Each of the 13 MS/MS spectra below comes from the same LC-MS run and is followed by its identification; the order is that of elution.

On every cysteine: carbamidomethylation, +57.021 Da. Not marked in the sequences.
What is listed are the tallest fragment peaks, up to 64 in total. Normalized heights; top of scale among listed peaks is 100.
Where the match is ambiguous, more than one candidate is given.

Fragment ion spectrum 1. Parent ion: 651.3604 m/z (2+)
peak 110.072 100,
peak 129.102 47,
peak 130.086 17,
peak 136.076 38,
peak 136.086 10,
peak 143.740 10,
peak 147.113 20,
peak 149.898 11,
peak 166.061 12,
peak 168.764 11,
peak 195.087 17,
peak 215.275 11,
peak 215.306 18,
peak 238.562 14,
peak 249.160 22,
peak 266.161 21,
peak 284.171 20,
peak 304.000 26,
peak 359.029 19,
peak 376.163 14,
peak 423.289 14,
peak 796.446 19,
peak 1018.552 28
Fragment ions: 147.113: y1 +K | 284.171: y2 +H | 796.446: y6 | 1018.552: b9 | 129.102: y1-H2O | 130.086: y1-NH3 | 266.161: y2-H2O | 195.087: internal GH | 110.072: Imm-H | 136.076: Imm-Y
Potential peptides: {"TPGHLHLYVHK": "fairly confident, 90%"}

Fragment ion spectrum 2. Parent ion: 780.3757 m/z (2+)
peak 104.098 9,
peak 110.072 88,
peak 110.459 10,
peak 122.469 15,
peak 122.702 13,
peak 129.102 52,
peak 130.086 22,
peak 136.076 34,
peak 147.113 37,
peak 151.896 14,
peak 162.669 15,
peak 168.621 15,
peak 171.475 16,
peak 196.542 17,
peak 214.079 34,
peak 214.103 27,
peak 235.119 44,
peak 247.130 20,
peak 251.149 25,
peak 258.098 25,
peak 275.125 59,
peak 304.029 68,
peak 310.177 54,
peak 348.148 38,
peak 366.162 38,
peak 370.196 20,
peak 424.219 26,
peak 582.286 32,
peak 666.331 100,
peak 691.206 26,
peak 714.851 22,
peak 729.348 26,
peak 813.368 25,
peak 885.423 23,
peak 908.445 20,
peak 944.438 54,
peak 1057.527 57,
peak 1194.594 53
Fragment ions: 147.113: y1 +K | 310.177: y2 +Y | 424.219: y3 +N | 582.286: y5 +TG | 729.348: y6 +F | 944.438: y8 +NT | 1057.527: y9 +I | 1194.594: y10 +H | 666.331: y11++ +H | 714.851: y12++ +P | 366.162: b3 +MPH | 129.102: y1-H2O | 130.086: y1-NH3 | 348.148: b3-H2O | 813.368: b7-H2O | 235.119: internal PH | 247.130: internal HH-CO | 251.149: internal HI | 275.125: internal HH | 110.072: Imm-H | 136.076: Imm-Y
Potential peptides: {"MPHHINTFTGNYK": "confident, 99%"}

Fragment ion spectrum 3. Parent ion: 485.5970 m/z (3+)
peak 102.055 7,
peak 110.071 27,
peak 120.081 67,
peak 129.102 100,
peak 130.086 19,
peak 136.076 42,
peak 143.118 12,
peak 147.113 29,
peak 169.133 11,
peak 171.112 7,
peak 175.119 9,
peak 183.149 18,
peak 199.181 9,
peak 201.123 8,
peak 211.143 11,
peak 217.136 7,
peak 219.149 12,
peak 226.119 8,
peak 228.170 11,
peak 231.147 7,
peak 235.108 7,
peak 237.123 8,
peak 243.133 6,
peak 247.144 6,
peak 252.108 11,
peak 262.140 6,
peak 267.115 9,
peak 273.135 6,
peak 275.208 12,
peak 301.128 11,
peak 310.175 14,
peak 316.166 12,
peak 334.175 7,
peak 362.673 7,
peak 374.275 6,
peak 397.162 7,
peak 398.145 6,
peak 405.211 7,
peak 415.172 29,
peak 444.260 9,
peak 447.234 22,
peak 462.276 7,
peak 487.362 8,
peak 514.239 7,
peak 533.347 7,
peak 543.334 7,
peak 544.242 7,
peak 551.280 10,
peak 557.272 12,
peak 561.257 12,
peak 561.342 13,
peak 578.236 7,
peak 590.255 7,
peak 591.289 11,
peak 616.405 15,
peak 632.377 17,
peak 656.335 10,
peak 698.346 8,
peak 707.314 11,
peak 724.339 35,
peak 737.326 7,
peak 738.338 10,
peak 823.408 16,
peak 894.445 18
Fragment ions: 147.113: y1 +K | 310.175: y2 +Y | 447.234: y3 +H | 724.339: y5 +YN | 362.673: y5++ | 823.408: y6 +V | 894.445: y7 +A | 228.170: b2 +KV | 561.342: b5 +FSV | 632.377: b6 +A | 129.102: y1-H2O | 130.086: y1-NH3 | 707.314: y5-NH3 | 211.143: b2-NH3 | 444.260: b4-H2O | 533.347: a5 | 143.118: internal VA-CO | 171.112: internal VA | 219.149: internal VF-CO | 235.108: internal FS | 247.144: internal VF | 252.108: internal NH | 273.135: internal HY-CO | 301.128: internal HY | 316.166: internal VFS-H2O | 334.175: internal VFS | 405.211: internal FSVA | 415.172: internal YNH | 514.239: internal VYNH | 578.236: internal YNHY | 110.071: Imm-H | 120.081: Imm-F | 136.076: Imm-Y
Potential peptides: {"KVFSVAVYNHYK": "confident, 99%"}
Another precursor seems to contribute: M[Oxidation]NKAEFVELVKK, charge 3, m/z 484.60; its peaks: 275.208: y2 | 374.275: y3 | 487.362: y4 | 590.255: b5 | 616.405: y5 | 737.326: b6

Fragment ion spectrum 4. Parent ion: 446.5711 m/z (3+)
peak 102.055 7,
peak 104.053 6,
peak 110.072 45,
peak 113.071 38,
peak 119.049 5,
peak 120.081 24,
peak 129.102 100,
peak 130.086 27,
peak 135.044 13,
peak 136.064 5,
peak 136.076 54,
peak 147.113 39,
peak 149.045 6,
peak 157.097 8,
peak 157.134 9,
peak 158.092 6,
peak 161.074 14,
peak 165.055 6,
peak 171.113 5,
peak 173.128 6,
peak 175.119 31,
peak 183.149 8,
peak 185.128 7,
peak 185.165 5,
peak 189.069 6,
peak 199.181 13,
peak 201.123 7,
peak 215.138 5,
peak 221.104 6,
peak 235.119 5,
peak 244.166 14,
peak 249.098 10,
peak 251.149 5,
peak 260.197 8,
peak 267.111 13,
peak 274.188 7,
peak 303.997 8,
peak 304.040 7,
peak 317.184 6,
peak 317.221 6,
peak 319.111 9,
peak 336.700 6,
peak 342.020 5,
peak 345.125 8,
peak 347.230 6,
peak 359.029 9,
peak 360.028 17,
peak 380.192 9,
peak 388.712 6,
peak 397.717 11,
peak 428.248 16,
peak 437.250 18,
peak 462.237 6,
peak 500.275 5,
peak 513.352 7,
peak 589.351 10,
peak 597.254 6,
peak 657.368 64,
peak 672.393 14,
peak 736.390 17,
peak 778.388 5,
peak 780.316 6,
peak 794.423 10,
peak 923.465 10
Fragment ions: 175.119: y1 +R | 657.368: y6 | 794.423: y7 +H | 397.717: y7++ | 923.465: y8 +E | 462.237: y8++ | 189.069: b2 +GM | 778.388: b7 | 158.092: y1-NH3 | 388.712: y7-H2O++ | 161.074: a2 | 380.192: internal IEH | 102.055: Imm-E | 104.053: Imm-M | 110.072: Imm-H
Potential peptides: {"GMIIEHPNSAIR": "confident, 99%"}

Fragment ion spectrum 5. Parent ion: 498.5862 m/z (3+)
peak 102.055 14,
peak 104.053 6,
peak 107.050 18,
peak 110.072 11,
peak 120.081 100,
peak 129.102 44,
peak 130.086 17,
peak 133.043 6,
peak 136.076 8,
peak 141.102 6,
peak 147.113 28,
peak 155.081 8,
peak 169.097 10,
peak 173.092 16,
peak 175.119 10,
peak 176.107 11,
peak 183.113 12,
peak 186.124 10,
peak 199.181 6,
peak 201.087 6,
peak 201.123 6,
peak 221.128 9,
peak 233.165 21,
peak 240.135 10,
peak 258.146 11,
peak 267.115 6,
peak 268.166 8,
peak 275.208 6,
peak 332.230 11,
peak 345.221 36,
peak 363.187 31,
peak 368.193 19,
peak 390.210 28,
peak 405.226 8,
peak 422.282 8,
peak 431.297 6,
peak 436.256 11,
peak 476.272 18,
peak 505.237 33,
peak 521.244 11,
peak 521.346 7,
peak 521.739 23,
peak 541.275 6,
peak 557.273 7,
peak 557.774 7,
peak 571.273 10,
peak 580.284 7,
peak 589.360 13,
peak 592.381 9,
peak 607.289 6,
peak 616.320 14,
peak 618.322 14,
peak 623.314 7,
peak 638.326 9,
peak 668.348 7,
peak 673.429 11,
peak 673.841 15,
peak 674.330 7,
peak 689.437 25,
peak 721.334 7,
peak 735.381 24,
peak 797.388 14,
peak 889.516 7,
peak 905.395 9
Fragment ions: 147.113: y1 +K | 363.187: y3 +SE | 476.272: y4 +L | 589.360: y5 +L | 623.314: y10++ | 673.841: y11++ +T | 405.226: b3 +FTR | 616.320: b5 +PN | 905.395: b7 +CE | 129.102: y1-H2O | 130.086: y1-NH3 | 258.146: y2-H2O | 173.092: y3-H2O++ | 557.774: b9-NH3++ | 221.128: a2 | 102.055: Imm-E | 120.081: Imm-F | 133.043: Imm-C(cam)
Potential peptides: {"FTRPNCELLSEK": "confident, 99%"}

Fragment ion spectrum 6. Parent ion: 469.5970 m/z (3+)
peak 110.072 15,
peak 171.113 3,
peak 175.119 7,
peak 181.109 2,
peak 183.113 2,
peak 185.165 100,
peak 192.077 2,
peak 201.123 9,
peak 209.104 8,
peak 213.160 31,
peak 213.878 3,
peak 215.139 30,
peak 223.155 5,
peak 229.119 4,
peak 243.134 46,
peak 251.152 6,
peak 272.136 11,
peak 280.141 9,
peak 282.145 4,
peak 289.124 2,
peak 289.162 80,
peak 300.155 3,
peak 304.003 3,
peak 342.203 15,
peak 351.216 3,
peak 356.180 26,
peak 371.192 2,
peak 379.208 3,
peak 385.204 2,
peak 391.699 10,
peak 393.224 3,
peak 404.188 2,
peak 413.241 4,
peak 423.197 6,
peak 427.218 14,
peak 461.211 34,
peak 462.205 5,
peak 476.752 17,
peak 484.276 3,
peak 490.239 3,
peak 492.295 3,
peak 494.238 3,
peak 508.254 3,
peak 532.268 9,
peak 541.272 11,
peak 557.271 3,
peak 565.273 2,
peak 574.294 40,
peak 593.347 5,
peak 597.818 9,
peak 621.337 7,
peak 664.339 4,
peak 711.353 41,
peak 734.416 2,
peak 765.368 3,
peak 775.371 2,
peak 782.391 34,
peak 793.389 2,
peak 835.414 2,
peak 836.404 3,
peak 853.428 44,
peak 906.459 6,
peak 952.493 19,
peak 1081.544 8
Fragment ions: 175.119: y1 +R | 289.162: y2 +N | 404.188: y3 +D | 461.211: y4 +G | 574.294: y5 +L | 711.353: y6 +H | 356.180: y6++ | 782.391: y7 +A | 391.699: y7++ | 853.428: y8 +A | 427.218: y8++ | 952.493: y9 +V | 476.752: y9++ | 1081.544: y10 +E | 541.272: y10++ | 597.818: y11++ +L | 213.160: b2 +LV | 272.136: y2-NH3 | 557.271: y5-NH3 | 765.368: y7-NH3 | 835.414: y8-H2O | 836.404: y8-NH3 | 532.268: y10-H2O++ | 185.165: a2 | 171.113: internal VA | 181.109: internal AH-CO | 201.123: internal EV-CO | 209.104: internal AH | 215.139: internal LE-CO | 223.155: internal HL-CO | 229.119: internal EV | 243.134: internal LE | 251.152: internal HL | 280.141: internal AAH | 282.145: internal EVA-H2O | 300.155: internal EVA | 342.203: internal VLE | 371.192: internal EVAA | 379.208: internal VAAH | 393.224: internal AAHL | 413.241: internal LEVA | 423.197: internal HLGD | 110.072: Imm-H
Potential peptides: {"LVLEVAAHLGDNR": "confident, 99%"}

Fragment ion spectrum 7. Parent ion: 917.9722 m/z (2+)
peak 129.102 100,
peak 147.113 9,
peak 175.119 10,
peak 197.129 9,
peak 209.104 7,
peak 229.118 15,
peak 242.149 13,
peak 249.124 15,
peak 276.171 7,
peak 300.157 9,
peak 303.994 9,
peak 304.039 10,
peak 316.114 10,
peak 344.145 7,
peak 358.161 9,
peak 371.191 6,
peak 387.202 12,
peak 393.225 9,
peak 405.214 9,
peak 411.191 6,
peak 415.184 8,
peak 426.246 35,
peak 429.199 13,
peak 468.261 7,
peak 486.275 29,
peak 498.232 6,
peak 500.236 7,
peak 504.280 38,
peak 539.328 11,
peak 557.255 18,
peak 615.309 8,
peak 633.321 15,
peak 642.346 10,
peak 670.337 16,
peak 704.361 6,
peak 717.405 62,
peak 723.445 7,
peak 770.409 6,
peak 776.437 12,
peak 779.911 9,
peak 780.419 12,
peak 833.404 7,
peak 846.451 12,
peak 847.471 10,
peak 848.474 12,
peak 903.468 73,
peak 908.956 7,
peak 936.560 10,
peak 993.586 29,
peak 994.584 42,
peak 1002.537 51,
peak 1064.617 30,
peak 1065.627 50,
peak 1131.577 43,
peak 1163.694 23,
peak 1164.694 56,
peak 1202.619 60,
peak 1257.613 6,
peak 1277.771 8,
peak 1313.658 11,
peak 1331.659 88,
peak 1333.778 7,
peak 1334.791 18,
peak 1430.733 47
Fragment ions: 175.119: y1 +R | 393.225: y3 +AF | 717.405: y6 +PQV | 846.451: y7 +E | 903.468: y8 +G | 1002.537: y9 +V | 1131.577: y10 +E | 1202.619: y11 +A | 1331.659: y12 +E | 1430.733: y13 +V | 779.911: y14++ +K | 405.214: b3 +EFK | 504.280: b4 +V | 633.321: b5 +E | 704.361: b6 +A | 833.404: b7 +E | 1313.658: y12-H2O | 387.202: b3-H2O | 486.275: b4-H2O | 615.309: b5-H2O | 249.124: a2 | 908.956: precursor-H2O++ | 229.118: internal VE | 276.171: internal FK | 300.157: internal VEA | 415.184: internal EVGE | 429.199: internal VEAE | 780.419: y14++ isotope
Potential peptides: {"EFKVEAEVGEPQVAFR": "confident, 99%"}

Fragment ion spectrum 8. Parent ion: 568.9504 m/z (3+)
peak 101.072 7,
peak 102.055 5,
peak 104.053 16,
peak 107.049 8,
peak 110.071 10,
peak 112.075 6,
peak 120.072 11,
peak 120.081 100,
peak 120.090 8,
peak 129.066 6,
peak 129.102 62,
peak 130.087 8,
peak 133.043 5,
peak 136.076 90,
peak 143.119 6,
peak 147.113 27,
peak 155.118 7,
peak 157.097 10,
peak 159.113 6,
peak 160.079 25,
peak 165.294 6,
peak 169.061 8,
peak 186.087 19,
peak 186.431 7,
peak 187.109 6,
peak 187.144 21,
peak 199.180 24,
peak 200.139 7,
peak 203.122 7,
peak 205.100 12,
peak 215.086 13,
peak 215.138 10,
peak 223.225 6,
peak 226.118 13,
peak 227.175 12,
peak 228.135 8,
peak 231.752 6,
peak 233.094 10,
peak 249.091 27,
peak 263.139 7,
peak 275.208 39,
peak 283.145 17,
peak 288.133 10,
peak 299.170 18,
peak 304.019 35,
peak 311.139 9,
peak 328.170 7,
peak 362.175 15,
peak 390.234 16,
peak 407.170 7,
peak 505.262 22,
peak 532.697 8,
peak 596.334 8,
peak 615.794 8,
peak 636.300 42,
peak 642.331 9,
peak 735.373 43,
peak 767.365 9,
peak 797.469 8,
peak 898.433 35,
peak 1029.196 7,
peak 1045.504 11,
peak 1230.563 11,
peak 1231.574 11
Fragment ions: 147.113: y1 +K | 275.208: y2 +K | 390.234: y3 +D | 505.262: y4 +D | 636.300: y5 +M | 735.373: y6 +V | 898.433: y7 +Y | 1045.504: y8 +F | 615.794: y10++ +GQ | 249.091: b2 +M[Oxidation]T | 362.175: b3 +L | 129.102: y1-H2O | 130.087: y1-NH3 | 187.109: y3-NH3++ | 642.331: b6-H2O | 186.087: internal GQ | 187.144: internal TL-CO | 199.180: internal LL-CO | 215.138: internal TL | 227.175: internal LL | 263.139: internal YV | 283.145: internal FY-CO | 299.170: internal LGQ | 311.139: internal FY | 101.072: Imm-Q | 104.053: Imm-M | 120.081: Imm-F | 136.076: Imm-Y
Potential peptides: {"M[Oxidation]TLLGQFYVMDDKK": "confident, 99%"}

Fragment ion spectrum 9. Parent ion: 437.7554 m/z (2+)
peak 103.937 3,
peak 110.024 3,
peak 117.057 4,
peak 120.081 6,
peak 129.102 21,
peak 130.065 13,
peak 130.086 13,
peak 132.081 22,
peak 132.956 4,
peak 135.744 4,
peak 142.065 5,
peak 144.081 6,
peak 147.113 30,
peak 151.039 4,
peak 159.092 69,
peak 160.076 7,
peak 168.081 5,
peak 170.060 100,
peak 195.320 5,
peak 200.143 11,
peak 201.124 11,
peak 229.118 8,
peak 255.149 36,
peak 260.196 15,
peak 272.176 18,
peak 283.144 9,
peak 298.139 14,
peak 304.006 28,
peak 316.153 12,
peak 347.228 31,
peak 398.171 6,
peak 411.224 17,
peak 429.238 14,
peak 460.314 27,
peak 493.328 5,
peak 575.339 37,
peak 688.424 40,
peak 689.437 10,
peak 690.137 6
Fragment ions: 147.113: y1 +K | 260.196: y2 +L | 347.228: y3 +S | 460.314: y4 +L | 575.339: y5 +D | 688.424: y6 +L | 129.102: y1-H2O | 130.086: y1-NH3 | 272.176: a2 | 429.238: precursor-NH3++ | 201.124: internal LS | 229.118: internal LD | 159.092: Imm-W
Potential peptides: {"WLDLSLK": "confident, 99%"}

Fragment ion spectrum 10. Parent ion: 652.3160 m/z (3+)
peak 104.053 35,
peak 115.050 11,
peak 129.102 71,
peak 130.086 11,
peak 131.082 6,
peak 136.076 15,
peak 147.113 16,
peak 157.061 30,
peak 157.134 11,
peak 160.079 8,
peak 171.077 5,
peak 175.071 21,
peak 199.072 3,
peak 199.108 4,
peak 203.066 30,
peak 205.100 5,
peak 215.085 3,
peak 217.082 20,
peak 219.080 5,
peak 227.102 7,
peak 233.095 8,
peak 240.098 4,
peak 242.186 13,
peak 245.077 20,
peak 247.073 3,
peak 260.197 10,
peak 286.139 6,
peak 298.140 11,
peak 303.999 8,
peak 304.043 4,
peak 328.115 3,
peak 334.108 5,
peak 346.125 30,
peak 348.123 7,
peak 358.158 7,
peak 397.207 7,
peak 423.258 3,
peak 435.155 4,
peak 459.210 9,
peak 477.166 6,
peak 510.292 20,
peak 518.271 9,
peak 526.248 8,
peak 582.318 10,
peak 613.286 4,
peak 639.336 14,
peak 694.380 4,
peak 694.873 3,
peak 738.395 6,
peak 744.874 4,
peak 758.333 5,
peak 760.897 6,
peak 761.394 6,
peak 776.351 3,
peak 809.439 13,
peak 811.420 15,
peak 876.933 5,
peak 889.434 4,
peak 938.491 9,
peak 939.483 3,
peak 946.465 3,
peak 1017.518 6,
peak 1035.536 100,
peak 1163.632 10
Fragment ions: 147.113: y1 +K | 260.197: y2 +L | 423.258: y3 +Y | 510.292: y4 +S | 639.336: y5 +E | 809.439: y7 +AV | 938.491: y8 +E | 1035.536: y9 +P | 518.271: y9++ | 1163.632: y10 +K | 582.318: y10++ | 760.897: y13++ +DEL | 811.420: y14++ +T | 876.933: y15++ +M | 203.066: b2 +SD | 334.108: b3 +M | 435.155: b4 +T | 129.102: y1-H2O | 130.086: y1-NH3 | 242.186: y2-H2O | 1017.518: y9-H2O | 694.380: y12-H2O++ | 694.873: y12-NH3++ | 758.333: b14-NH3++ | 175.071: a2 | 199.072: internal TD-H2O | 199.108: internal PE-CO | 205.100: internal MT-CO | 215.085: internal MT-H2O | 217.082: internal TD | 219.080: internal DM-CO | 227.102: internal PE | 233.095: internal MT | 245.077: internal DE | 247.073: internal DM | 298.140: internal PEA | 328.115: internal TDE-H2O | 346.125: internal TDE | 348.123: internal DMT | 358.158: internal DEL | 397.207: internal PEAV | 459.210: internal TDEL | 477.166: internal MTDE | 526.248: internal PEAVE | 613.286: internal PEAVES | 104.053: Imm-M | 136.076: Imm-Y | 761.394: y13++ isotope
Potential peptides: {"SDMTDELKPEAVESYLK": "confident, 99%"}

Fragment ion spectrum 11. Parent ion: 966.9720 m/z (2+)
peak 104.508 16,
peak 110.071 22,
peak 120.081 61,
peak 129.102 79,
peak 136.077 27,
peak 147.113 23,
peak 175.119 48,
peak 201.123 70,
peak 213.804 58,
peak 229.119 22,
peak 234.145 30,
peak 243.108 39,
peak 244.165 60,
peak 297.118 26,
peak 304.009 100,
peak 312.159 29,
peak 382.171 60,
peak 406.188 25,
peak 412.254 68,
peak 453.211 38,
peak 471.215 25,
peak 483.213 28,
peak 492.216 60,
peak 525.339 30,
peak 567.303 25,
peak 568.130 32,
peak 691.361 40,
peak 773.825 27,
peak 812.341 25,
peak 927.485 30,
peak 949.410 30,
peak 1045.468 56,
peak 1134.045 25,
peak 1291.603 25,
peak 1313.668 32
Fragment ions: 147.113: y1 +K | 244.165: y2 +P | 412.254: y4 +PA | 525.339: y5 +L | 927.485: y8 +SWE | 1313.668: y12 | 201.123: b2 +LS | 129.102: y1-H2O
Potential peptides: {"LSNM[Oxidation]SASADISWELPAPK": "fairly confident, 90%"}

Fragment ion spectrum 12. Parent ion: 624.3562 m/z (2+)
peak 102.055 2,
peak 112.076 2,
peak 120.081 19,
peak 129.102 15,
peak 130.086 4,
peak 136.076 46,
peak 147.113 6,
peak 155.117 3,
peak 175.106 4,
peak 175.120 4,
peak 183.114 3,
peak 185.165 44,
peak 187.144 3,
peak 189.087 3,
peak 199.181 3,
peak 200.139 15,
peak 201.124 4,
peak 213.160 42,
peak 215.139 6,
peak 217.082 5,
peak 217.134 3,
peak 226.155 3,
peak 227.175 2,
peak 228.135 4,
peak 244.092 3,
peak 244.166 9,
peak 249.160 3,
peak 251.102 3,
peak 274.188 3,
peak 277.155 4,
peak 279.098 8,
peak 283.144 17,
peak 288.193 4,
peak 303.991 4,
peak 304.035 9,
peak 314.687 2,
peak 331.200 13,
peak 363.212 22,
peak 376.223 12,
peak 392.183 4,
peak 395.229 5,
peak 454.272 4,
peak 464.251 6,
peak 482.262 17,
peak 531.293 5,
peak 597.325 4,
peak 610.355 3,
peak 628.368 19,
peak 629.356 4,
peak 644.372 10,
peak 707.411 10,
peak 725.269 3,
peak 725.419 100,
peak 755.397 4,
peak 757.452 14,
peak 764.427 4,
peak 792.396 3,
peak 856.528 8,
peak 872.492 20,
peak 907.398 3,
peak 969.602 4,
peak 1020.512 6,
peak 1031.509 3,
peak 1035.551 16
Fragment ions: 147.113: y1 +K | 244.166: y2 +P | 331.200: y3 +S | 628.368: y6 +PSL | 314.687: y6++ | 725.419: y7 +P | 363.212: y7++ | 872.492: y8 +F | 1035.551: y9 +Y | 213.160: b2 +VL | 376.223: b3 +Y | 129.102: y1-H2O | 130.086: y1-NH3 | 226.155: y2-H2O | 610.355: y6-H2O | 707.411: y7-H2O | 185.165: a2 | 183.114: internal SL-H2O | 201.124: internal SL | 249.160: internal LY-CO | 277.155: internal LY | 395.229: internal PPSL | 482.262: internal PPSLS | 120.081: Imm-F | 136.076: Imm-Y
Potential peptides: {"VLYFPPSLSPK": "confident, 99%"}

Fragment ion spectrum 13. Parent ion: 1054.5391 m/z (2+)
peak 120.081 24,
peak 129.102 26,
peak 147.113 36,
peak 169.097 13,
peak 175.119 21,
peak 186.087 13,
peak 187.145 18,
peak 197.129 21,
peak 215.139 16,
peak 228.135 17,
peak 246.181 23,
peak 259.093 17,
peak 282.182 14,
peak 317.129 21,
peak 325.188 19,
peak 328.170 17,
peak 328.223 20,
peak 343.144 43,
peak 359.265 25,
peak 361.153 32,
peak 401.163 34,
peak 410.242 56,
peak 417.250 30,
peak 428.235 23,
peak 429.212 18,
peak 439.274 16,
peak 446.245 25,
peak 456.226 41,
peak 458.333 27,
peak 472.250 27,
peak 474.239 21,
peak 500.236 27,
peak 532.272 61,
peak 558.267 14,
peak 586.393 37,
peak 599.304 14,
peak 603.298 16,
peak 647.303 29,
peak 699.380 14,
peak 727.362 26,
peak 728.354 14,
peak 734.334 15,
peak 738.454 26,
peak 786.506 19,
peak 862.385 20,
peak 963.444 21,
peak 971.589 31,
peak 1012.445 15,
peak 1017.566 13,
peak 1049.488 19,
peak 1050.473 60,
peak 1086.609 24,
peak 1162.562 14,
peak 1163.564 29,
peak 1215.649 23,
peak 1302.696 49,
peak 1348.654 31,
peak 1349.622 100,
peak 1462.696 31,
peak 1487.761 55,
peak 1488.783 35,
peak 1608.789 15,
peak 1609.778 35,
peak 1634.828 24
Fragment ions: 147.113: y1 +K | 246.181: y2 +V | 359.265: y3 +I | 458.333: y4 +V | 586.393: y5 +Q | 786.506: y7 +TV | 971.589: y9 +GQ | 1086.609: y10 +D | 1215.649: y11 +E | 1302.696: y12 +S | 1487.761: y14 +GQ | 1634.828: y15 +F | 361.153: b4 | 474.239: b5 +L | 129.102: y1-H2O | 343.144: b4-H2O | 456.226: b5-H2O | 603.298: b6-H2O | 446.245: a5 | 120.081: Imm-F
Potential peptides: {"AGMTLFGQSEDGQTVQVIVK": "confident, 99%"}
Another precursor seems to contribute: AAEEVFLGEISTGASNDLER, charge 2, m/z 1054.51; its peaks: 175.119: y1 | 401.163: b4 | 500.236: b5 | 532.272: y4 | 647.303: b6 | 1049.488: y10 | 1162.562: y11 | 1462.696: b15 | 1608.789: y15

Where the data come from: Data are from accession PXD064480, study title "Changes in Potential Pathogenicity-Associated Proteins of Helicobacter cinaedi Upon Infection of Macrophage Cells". Origin (species): Helicobacter cinaedi CCUG 18818 = ATCC BAA-847. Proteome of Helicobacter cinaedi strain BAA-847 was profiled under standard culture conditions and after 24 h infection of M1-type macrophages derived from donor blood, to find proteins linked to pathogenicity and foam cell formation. Enzyme: trypsin. Spectra from Q Exactive HF.